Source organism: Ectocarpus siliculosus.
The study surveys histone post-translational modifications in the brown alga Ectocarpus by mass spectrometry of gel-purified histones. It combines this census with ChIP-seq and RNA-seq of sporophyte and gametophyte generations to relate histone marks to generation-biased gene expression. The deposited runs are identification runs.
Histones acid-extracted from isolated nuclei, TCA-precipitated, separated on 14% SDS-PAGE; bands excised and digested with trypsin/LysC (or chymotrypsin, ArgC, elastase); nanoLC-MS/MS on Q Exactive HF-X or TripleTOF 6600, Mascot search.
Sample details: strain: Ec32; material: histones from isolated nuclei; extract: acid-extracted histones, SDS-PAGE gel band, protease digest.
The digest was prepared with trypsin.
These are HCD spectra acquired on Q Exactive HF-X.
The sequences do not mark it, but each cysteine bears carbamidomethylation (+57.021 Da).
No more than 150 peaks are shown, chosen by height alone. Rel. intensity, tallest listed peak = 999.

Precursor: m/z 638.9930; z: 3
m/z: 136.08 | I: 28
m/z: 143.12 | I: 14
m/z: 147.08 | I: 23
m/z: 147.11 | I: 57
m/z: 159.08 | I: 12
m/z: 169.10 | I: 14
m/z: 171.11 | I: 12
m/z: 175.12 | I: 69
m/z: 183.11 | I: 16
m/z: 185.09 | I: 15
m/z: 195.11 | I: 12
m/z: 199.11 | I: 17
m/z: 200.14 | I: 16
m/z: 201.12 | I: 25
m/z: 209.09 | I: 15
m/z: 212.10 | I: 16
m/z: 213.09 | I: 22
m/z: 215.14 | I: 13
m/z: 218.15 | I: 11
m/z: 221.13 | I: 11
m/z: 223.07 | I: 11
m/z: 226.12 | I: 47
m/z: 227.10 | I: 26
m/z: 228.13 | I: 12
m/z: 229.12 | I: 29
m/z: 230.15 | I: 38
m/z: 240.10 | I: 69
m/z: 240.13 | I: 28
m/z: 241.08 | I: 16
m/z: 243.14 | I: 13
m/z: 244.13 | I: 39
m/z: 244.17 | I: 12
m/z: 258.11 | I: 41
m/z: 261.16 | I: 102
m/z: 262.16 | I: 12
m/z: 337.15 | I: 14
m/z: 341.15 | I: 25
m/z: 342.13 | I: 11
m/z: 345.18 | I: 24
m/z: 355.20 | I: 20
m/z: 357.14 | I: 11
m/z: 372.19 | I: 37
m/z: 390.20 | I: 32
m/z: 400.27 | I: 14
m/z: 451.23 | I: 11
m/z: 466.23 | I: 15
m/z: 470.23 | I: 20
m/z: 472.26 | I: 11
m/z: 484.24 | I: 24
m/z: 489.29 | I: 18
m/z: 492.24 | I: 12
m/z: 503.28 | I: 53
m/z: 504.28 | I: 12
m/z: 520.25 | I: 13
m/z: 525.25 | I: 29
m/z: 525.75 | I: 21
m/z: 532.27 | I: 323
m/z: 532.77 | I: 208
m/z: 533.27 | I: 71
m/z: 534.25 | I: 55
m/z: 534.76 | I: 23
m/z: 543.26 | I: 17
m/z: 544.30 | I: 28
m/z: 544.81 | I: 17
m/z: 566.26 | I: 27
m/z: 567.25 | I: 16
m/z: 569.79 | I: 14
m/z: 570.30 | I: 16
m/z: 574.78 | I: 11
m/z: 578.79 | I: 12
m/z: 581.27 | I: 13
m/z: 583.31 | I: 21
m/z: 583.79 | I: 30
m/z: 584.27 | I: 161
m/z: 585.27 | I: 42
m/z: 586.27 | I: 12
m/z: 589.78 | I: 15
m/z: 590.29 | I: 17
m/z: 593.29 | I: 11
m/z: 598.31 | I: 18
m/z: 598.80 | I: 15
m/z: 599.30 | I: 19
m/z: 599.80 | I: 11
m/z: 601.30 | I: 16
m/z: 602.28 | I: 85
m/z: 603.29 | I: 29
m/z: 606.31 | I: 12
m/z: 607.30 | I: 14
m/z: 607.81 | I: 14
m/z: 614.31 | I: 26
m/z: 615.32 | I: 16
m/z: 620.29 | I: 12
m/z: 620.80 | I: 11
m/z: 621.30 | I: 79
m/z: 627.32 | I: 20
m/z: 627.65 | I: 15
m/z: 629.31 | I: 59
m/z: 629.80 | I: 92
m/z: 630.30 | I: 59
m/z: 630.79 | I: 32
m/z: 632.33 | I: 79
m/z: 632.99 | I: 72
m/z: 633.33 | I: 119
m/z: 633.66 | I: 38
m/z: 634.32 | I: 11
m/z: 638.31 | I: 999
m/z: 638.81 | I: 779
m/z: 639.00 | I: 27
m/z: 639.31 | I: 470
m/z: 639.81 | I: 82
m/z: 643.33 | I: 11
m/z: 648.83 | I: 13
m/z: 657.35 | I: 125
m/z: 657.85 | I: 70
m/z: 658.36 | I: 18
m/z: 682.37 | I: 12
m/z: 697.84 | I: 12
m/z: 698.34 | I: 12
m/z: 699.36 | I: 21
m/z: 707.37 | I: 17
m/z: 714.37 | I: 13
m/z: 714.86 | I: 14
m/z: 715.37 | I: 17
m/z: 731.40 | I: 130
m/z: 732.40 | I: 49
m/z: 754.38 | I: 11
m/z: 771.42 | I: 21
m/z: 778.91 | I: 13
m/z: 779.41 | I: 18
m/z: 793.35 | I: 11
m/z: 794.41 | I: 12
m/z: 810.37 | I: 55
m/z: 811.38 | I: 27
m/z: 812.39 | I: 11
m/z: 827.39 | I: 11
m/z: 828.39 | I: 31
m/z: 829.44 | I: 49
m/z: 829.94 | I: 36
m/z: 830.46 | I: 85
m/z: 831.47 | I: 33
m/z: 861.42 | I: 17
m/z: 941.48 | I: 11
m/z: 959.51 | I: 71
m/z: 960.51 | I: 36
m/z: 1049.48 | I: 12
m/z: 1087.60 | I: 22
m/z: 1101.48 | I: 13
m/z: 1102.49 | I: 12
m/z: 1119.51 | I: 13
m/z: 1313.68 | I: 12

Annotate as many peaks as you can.
147.11 is y1; 261.16 is y2; 390.20 is y3; 503.28 is y4; 632.33 is y5; 731.40 is y6; 830.46 is y7; 959.51 is y8; 1087.60 is y9; 544.30 is y9^2; 657.35 is y11^2; 778.91 is y13^2; 829.44 is y14^2; 258.11 is b2; 244.13 is b4^2; 602.28 is b5; 543.26 is b9^2; 372.19 is y3-H2O; 614.31 is y5-H2O; 714.37 is y6-NH3; 240.10 is b2-H2O; 241.08 is b2-NH3; 341.15 is b3-H2O; 342.13 is b3-NH3; 470.23 is b4-NH3; 584.27 is b5-H2O; 810.37 is b7-H2O; 534.25 is b9-H2O^2; 583.79 is b10-H2O^2; 697.84 is b12-H2O^2; 698.34 is b12-NH3^2; 754.38 is b13-H2O^2; 632.99 is p-H2O^3; 639.00 is p^3; 185.09 is internal DP-CO; 199.11 is internal PE-CO; 201.12 is internal EV-CO; 209.09 is internal PE-H2O; 213.09 is internal DP; 215.14 is internal EI-CO; 227.10 is internal PE; 229.12 is internal EV; 230.15 is internal TK; 243.14 is internal EI; 345.18 is internal TKD; 484.24 is internal PEKE; 583.31 is internal PEKEV; 262.16 is y2+i; 534.76 is b9-H2O^2+i; 544.81 is y9^2+i; 585.27 is b5-H2O+i; 586.27 is b5-H2O+2i; 603.29 is b5+i; 615.32 is y5-H2O+i; 633.33 is p-H2O^3+i; 657.85 is y11^2+i; 732.40 is y6+i; 779.41 is y13^2+i; 829.94 is y14^2+i; 831.47 is y7+i; 960.51 is y8+i

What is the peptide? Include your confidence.
EQTKDPEKEVVEIENK
Conf.: 99%
Could also be: none found

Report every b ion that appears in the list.
b2, b4, b5 and b9.

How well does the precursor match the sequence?
Error in ppm: -0.5 (calculated m/z 638.9933).